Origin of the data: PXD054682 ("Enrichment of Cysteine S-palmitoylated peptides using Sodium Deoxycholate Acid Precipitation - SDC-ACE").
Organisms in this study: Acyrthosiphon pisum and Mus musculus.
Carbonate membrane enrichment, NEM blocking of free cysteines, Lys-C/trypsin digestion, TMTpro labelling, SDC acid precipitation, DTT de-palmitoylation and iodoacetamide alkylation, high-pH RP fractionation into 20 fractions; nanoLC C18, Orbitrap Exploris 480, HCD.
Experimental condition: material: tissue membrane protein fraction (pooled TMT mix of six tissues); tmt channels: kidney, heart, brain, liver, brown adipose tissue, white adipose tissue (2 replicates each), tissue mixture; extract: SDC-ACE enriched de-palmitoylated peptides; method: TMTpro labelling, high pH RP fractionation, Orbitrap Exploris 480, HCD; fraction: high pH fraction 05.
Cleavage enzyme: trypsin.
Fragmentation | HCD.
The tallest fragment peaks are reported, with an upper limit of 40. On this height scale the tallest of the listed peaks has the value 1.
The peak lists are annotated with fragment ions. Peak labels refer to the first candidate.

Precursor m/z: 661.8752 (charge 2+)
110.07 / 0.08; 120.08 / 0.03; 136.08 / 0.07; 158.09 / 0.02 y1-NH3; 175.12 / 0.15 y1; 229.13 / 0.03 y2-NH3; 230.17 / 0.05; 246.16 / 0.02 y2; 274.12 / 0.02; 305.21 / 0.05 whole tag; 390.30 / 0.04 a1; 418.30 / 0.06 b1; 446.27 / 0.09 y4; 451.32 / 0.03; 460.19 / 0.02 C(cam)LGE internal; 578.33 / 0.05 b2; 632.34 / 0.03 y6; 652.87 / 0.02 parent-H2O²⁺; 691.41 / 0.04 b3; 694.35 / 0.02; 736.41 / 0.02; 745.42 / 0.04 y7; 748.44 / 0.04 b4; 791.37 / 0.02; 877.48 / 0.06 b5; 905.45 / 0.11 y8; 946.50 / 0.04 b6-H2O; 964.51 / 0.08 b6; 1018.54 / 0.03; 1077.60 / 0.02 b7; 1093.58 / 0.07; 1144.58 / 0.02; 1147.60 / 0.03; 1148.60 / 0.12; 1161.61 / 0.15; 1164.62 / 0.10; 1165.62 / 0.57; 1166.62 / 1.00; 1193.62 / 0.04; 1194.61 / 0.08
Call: (tmtpro)-IC(cam)LGESIAR (confidence 99%)
Modified residues: a TMTpro tag on the N-terminus and carbamidomethylation on C2; Theoretical neutral mass: 1321.7349 Da; Precursor mass error: +0.7 ppm; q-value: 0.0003